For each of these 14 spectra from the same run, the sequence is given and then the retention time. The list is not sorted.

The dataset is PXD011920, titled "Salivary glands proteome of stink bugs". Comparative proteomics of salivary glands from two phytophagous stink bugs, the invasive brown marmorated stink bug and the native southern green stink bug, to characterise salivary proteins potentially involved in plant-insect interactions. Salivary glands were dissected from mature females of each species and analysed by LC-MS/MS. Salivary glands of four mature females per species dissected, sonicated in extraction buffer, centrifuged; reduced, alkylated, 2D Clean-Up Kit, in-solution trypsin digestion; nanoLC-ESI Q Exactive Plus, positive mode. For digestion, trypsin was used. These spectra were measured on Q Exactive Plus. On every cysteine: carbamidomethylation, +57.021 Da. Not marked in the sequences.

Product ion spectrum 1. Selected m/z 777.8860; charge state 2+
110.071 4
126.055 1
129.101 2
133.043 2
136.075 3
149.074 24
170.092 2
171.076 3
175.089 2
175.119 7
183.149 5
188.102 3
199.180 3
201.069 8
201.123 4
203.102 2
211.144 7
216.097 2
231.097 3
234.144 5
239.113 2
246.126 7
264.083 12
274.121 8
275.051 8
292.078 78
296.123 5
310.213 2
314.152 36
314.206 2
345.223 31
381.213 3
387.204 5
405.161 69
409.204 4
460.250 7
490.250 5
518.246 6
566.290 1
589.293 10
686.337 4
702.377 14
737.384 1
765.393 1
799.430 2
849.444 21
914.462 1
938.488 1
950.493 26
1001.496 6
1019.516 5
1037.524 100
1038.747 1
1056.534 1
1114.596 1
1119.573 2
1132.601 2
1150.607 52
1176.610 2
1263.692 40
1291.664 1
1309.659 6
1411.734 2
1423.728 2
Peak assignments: C(cam) immonium 133.043 | y1 175.119 | int IS 201.123 | int CL-CO 246.126 | a2 264.083 | int CL 274.121 | b2 292.078 | int LIS 314.206 | y3 345.223 | int CLI 387.204 | b3 405.161 | y4 460.250 | a4 490.250 | b4 518.246 | y5 589.293 | y6 702.377 | y7 849.444 | y8 950.493 | y9-H2O 1019.516 | y9 1037.524 | y10-H2O 1132.601 | y10 1150.607 | y11 1263.692 | y12 1423.728
Candidates, best first: {"MCLISTFLEDGIR": 0.99}
tR = 55.9 min

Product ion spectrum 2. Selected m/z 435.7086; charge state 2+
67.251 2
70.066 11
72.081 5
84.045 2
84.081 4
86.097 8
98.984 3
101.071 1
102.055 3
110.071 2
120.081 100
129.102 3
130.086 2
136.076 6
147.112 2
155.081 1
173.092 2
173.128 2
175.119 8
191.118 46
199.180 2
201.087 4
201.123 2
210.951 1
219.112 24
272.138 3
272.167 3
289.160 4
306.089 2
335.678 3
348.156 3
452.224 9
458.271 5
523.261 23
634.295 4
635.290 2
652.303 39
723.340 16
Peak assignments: E-H2O immonium 84.045 | E immonium 102.055 | F immonium 120.081 | Y immonium 136.076 | int AE-CO 173.092 | y1 175.119 | a2 191.118 | int AE 201.087 | b2 219.112 | y2-NH3 272.138 | y2 289.160 | b3 348.156 | y3 452.224 | y4 523.261 | y5-H2O 634.295 | y5 652.303 | y6 723.340
Candidates, best first: {"FAEAYNR": 0.99}
tR = 15.2 min

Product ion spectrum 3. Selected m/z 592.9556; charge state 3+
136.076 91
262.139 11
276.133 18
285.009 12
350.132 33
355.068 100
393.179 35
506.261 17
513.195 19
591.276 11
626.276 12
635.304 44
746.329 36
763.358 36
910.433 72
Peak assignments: Y immonium 136.076 | y2 262.139 | int FQ 276.133 | int DAY 350.132 | y3 393.179 | y4 506.261 | int DAYY 513.195 | b5 591.276 | y5 635.304 | y6-NH3 746.329 | y6 763.358 | y7 910.433
Candidates, best first: {"LQDAYYIFQELMDK": 0.99}
tR = 59.6 min

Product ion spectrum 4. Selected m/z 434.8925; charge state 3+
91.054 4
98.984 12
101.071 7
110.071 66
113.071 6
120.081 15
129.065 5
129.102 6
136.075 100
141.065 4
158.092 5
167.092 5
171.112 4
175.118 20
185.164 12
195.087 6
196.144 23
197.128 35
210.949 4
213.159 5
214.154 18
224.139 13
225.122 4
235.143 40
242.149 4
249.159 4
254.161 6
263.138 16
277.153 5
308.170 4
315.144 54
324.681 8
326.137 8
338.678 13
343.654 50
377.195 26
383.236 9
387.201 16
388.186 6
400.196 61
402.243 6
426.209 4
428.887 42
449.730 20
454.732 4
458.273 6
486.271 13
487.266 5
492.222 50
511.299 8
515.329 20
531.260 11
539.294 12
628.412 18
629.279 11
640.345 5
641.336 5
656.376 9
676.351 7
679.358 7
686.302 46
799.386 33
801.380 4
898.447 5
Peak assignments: a1 101.071 | H immonium 110.071 | Y immonium 136.075 | y1-NH3 158.092 | int GH-CO 167.092 | int LG 171.112 | y1 175.118 | int VL-CO 185.164 | int GH 195.087 | int VL 213.159 | a2 214.154 | b2-H2O 224.139 | b2-NH3 225.122 | int YV-CO 235.143 | b2 242.149 | int LY-CO 249.159 | int YV 263.138 | int LY 277.153 | int LGH 308.170 | y5^2+ 315.144 | y6^2+ 343.654 | y3 377.195 | b3-H2O 387.201 | b3-NH3 388.186 | y7^2+ 400.196 | prec-H2O^3+ 428.887 | y8^2+ 449.730 | b8-H2O^2+ 454.732 | b4-H2O 486.271 | y4 492.222 | y9^2+ 531.260 | y5 629.279 | b6-H2O 656.376 | y6 686.302 | y7 799.386 | y8 898.447
Candidates, best first: {"QLYVLGHDAMR": 0.99}
Probably mixed in: RPDGIHIINLR (3+), giving b2 254.161 | y3 402.243 | b4 426.209 | y4 515.329 | b5 539.294 | y5 628.412 | b6 676.351
tR = 28.0 min

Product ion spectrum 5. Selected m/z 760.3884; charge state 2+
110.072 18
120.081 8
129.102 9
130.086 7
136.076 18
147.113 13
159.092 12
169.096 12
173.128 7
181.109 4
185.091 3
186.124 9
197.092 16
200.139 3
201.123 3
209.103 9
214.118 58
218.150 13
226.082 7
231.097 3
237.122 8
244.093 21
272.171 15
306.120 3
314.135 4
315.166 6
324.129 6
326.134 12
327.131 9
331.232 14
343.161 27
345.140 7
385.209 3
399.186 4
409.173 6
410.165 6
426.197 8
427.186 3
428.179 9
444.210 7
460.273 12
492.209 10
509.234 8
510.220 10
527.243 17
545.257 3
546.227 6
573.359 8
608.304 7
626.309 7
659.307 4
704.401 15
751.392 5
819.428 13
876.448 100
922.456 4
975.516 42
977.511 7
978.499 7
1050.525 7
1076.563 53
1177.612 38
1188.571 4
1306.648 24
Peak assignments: y1-H2O 129.102 | y1-NH3 130.086 | y1 147.113 | a2 186.124 | b2-NH3 197.092 | y2-H2O 200.139 | y2-NH3 201.123 | b2 214.118 | y2 218.150 | int NE-H2O 226.082 | int ET 231.097 | int NE 244.093 | a3 315.166 | b3-NH3 326.134 | int NET-H2O 327.131 | y3 331.232 | b3 343.161 | int NET 345.140 | b4-H2O 426.197 | b4-NH3 427.186 | b4 444.210 | y4 460.273 | b5-H2O 527.243 | b5 545.257 | y5 573.359 | b6-H2O 626.309 | y6 704.401 | y7 819.428 | y8 876.448 | y9 975.516 | y10 1076.563 | y11 1177.612 | y12 1306.648
Candidates, best first: {"VNETTVGDMLELAK": 0.99}
tR = 42.2 min

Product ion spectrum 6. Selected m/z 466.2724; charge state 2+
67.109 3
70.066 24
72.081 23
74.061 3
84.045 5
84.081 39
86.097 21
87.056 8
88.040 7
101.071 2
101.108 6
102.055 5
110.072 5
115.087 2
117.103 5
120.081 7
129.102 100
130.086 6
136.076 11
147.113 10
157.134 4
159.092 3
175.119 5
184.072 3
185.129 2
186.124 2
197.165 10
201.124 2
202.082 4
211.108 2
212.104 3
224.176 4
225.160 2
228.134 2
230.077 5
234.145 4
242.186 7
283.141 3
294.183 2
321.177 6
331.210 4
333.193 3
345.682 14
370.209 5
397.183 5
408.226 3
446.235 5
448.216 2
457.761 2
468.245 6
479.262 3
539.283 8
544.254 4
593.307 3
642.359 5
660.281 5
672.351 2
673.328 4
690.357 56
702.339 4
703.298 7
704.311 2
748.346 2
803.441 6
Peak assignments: P immonium 70.066 | K-NH3 immonium 84.081 | L/I immonium 86.097 | N immonium 87.056 | a1 101.108 | F immonium 120.081 | y1-H2O 129.102 | y1-NH3 130.086 | y1 147.113 | b2-H2O 224.176 | b2-NH3 225.160 | b2 242.186 | int PNA 283.141 | y2 294.183 | y6^2+ 345.682 | int PNAN 397.183 | y3 408.226 | prec-NH3^2+ 457.761 | y4 479.262 | int PNANF 544.254 | y5 593.307 | y6-NH3 673.328 | y6 690.357 | y7 803.441
Candidates, best first: {"KLPNANFK": 0.99}
tR = 17.2 min

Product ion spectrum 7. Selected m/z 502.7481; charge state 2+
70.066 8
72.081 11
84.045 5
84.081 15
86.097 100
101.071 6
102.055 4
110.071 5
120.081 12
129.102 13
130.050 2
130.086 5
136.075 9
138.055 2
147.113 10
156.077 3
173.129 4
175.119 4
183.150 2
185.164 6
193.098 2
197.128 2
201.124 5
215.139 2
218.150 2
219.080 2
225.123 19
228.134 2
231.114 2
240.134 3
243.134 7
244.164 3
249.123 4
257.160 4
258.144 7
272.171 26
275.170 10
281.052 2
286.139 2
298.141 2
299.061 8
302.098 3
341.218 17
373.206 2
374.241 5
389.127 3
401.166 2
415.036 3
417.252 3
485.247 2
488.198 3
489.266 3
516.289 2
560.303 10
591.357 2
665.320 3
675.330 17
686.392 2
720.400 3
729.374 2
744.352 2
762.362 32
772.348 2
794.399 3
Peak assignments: V immonium 72.081 | Q-NH3 immonium 84.045 | K-NH3 immonium 84.081 | L/I immonium 86.097 | Q immonium 101.071 | a1 102.055 | y1-H2O 129.102 | b1 130.050 | y1-NH3 130.086 | y1 147.113 | int LS-CO 173.129 | int LS 201.124 | a2 215.139 | b2-H2O 225.123 | int VQ 228.134 | b2 243.134 | y2-H2O 257.160 | y2-NH3 258.144 | y2 275.170 | int ADV 286.139 | int DAD 302.098 | y3 374.241 | int SDAD 389.127 | int DADV 401.166 | y4 489.266 | y5 560.303 | y6 675.330 | y7-H2O 744.352 | y7 762.362
Candidates, best first: {"[Acetyl]-SLSDADVQK": 0.99}
tR = 20.2 min

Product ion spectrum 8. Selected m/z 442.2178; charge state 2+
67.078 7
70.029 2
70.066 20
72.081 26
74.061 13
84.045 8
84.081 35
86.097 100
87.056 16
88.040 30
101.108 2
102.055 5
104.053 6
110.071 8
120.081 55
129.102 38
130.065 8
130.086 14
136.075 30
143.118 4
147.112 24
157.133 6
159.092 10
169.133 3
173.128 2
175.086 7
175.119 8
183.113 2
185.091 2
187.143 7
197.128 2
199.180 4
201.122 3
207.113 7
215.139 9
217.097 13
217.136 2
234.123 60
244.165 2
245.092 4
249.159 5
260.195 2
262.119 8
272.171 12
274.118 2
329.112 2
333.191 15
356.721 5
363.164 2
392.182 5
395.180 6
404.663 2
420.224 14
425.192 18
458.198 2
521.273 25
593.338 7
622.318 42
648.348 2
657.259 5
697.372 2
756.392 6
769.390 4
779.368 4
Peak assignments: T immonium 74.061 | K-NH3 immonium 84.081 | a1 87.056 | K immonium 101.108 | F immonium 120.081 | y1-H2O 129.102 | y1-NH3 130.086 | y1 147.112 | W immonium 159.092 | a2 234.123 | b2-NH3 245.092 | b2 262.119 | y2 333.191 | b3 363.164 | y3 420.224 | y4 521.273 | y5 622.318 | y6 769.390
Candidates, best first: {"NFTTSWK": 0.99}
tR = 24.6 min

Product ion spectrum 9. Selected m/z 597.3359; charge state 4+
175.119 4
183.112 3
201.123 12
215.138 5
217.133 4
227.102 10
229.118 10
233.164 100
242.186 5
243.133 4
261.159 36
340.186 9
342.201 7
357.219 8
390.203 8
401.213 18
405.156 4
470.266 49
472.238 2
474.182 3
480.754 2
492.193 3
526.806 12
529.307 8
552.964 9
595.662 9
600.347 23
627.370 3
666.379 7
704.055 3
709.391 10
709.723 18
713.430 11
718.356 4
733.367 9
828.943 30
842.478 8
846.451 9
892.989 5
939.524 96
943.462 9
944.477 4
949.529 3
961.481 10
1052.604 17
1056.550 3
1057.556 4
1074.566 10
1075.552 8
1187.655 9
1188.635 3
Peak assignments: y1 175.119 | int SI-H2O 183.112 | int SI 201.123 | int LE-CO 215.138 | int PE 227.102 | int EV 229.118 | a2 233.164 | int IK 242.186 | int LE 243.133 | b2 261.159 | int LPE 340.186 | int LEV 342.201 | y6^2+ 357.219 | b3 390.203 | y3 401.213 | int PFC 405.156 | y8^2+ 470.266 | int PFCS 492.193 | y9^2+ 526.806 | y4 529.307 | y14^3+ 552.964 | y15^3+ 595.662 | y5 600.347 | y17^3+ 666.379 | y18^3+ 709.391 | y18^3+ isotope 709.723 | y6 713.430 | int PFCSIL 718.356 | y14^2+ 828.943 | y7 842.478 | y15^2+ 892.989 | y8 939.524 | y16^2+ 949.529 | y9 1052.604
Candidates, best first: {"FLEVIKPFCSILPEIAKPER": 0.99}
tR = 52.9 min

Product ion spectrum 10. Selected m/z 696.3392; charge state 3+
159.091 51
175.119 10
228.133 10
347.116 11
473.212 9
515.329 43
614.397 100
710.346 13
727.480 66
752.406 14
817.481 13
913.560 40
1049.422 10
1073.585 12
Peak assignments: W immonium 159.091 | y1 175.119 | b2 228.133 | int CW 347.116 | b4 473.212 | y4 515.329 | y5 614.397 | y6 727.480 | y7 913.560 | y8 1073.585
Candidates, best first: {"LNMNPDEAECWIVNLIR": 0.99}
tR = 64.8 min

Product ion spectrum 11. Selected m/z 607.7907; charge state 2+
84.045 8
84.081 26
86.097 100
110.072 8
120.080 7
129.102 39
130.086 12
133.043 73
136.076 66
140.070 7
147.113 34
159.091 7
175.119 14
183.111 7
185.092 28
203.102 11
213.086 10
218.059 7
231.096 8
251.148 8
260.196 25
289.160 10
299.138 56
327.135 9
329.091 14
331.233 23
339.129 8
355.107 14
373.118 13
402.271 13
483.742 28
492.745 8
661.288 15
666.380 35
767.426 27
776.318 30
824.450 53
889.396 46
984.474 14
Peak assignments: E-H2O immonium 84.045 | K-NH3 immonium 84.081 | L/I immonium 86.097 | y1-H2O 129.102 | y1-NH3 130.086 | C(cam) immonium 133.043 | Y immonium 136.076 | y1 147.113 | a2 203.102 | b2-H2O 213.086 | int CG 218.059 | b2 231.096 | y2 260.196 | y3 331.233 | b3-H2O 373.118 | y4 402.271 | y9-H2O^2+ 483.742 | y9^2+ 492.745 | y6 666.380 | y7 767.426 | y8 824.450 | y9 984.474
Candidates, best first: {"ETCGTTYAALK": 0.99}
tR = 19.1 min

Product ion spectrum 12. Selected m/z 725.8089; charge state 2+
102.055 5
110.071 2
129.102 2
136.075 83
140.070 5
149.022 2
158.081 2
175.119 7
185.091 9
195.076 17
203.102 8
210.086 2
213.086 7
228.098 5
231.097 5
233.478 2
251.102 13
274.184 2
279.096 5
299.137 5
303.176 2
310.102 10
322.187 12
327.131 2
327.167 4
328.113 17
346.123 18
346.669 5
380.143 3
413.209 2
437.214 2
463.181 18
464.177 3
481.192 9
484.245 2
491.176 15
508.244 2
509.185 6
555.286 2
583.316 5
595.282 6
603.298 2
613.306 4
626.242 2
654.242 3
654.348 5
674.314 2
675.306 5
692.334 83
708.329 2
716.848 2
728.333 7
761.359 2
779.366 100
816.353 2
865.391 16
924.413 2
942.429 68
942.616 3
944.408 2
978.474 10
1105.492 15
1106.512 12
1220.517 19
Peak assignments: a1 102.055 | Y immonium 136.075 | y1 175.119 | int SP 185.091 | a2 203.102 | b2-H2O 213.086 | b2 231.097 | int YS 251.102 | int DY 279.096 | int YY-CO 299.137 | y2 322.187 | int YY 327.131 | b3-H2O 328.113 | b3 346.123 | y6^2+ 346.669 | int TDY 380.143 | a4 481.192 | b4-H2O 491.176 | y4 508.244 | b4 509.185 | y5 595.282 | b5-H2O 654.242 | y6-NH3 675.306 | y6 692.334 | y7-H2O 761.359 | y7 779.366 | y8-H2O 924.413 | y8 942.429 | y9 1105.492 | y10 1220.517
Candidates, best first: {"ETDYYSPSGEFR": 0.99}
tR = 26.4 min

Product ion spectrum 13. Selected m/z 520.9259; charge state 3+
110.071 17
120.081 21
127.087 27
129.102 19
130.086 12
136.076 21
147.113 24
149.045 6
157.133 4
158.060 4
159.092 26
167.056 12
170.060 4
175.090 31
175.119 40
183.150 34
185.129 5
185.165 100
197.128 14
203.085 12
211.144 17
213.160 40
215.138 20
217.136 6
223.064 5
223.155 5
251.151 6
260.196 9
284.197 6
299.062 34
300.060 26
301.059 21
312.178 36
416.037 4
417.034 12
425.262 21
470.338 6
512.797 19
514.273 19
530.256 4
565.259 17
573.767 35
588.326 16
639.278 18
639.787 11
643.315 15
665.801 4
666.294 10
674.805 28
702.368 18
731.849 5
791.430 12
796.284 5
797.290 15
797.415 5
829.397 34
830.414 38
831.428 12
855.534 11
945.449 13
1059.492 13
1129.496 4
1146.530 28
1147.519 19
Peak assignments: H immonium 110.071 | Y immonium 136.076 | int LA-CO 157.133 | int AM-CO 175.090 | y1 175.119 | int LA 185.129 | a2 185.165 | int AM 203.085 | b2 213.160 | int LH-CO 223.155 | int LH 251.151 | b3 284.197 | y2 312.178 | y3 425.262 | y8^2+ 530.256 | y9-NH3^2+ 565.259 | y9^2+ 573.767 | y4 588.326 | y11-H2O^2+ 665.801 | y11-NH3^2+ 666.294 | y11^2+ 674.805 | y5 702.368 | y7 945.449 | y8 1059.492 | y9-NH3 1129.496 | y9 1146.530
Candidates, best first: {"VLAMSNDQNYLHR": 0.99}
tR = 24.8 min

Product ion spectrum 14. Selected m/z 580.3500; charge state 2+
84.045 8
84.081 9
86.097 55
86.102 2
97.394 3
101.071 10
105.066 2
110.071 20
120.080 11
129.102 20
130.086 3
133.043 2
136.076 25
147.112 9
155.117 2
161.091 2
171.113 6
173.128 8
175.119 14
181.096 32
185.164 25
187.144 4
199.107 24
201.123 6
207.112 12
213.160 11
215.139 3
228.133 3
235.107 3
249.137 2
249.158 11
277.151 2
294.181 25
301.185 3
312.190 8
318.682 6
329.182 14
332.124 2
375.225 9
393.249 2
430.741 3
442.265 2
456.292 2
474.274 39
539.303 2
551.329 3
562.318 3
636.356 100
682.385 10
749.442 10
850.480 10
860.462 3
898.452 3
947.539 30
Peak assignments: Q-NH3 immonium 84.045 | L/I immonium 86.097 | Q immonium 101.071 | H immonium 110.071 | int PT-CO 171.113 | y1 175.119 | int PT-H2O 181.096 | a2 185.164 | int TI-CO 187.144 | int PT 199.107 | b2 213.160 | int TI 215.139 | int VQ 228.133 | int LPT-H2O 294.181 | int LPT 312.190 | y5^2+ 318.682 | y6^2+ 375.225 | b4-H2O 393.249 | y8^2+ 474.274 | y4 539.303 | y5 636.356 | y6 749.442 | y8 947.539
Candidates, best first: {"VLPTIPVQHR": 0.99}
tR = 25.1 min